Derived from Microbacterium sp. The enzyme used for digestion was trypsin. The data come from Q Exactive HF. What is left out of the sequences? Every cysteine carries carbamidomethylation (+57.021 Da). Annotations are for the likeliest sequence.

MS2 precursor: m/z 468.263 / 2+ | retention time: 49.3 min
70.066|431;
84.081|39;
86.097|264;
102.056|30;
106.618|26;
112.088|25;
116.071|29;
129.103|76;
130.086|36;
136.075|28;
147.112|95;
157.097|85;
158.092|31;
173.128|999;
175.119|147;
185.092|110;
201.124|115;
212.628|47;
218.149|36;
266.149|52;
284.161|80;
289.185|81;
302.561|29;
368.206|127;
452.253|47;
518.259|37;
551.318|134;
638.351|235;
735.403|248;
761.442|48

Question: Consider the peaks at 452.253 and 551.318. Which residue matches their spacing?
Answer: That is a gap of 99.065, so it matches valine (V) (residue mass 99.068).

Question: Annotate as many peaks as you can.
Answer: y1 147.11, y2 218.15, y3 289.19, y4 452.25, y5 551.32, y6 638.35, y7 735.40, y7++ 368.21, b2 201.12, y1-H2O 129.10, y1-NH3 130.09, a2 173.13, internal PS-CO 157.10, internal PS 185.09, internal PSV-H2O 266.15, internal PSV 284.16, internal PSVYA 518.26, immonium P 70.07, immonium K-NH3 84.08, immonium L/I 86.10, immonium Y 136.08

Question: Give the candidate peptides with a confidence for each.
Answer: SLPSVYAAK (0.99)

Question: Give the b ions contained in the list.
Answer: b2.

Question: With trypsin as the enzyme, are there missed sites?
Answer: The peptide contains none.

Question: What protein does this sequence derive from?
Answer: Probable enoyl-CoA hydratase echA8 (MLI01_22990, A0A4Y4BAR3, Microbacterium maritypicum), residues 201 to 209; it is shared, with other genes numbering 3.